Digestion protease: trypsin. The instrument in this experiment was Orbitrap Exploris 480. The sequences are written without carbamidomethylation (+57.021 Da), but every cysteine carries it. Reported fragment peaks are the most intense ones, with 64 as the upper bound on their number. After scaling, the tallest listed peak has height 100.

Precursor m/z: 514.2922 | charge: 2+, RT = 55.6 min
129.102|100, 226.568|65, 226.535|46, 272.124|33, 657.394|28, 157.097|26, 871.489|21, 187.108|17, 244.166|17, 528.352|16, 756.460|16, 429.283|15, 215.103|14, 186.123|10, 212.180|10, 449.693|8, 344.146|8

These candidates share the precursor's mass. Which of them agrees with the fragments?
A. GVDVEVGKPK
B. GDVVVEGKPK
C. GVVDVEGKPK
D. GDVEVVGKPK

Option A. Looking at matched b and y ions, we get 8 for A, 5 for B, 5 for C and 5 for D.

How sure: very high
Marked peaks: 129.102: a2, 157.097: b2, 186.123: internal GK, 187.108: internal VD-CO, 215.103: internal VD, 244.166: y2, 272.124: b3, 344.146: internal DVE, 429.283: y4, 528.352: y5, 657.394: y6, 756.460: y7, 871.489: y8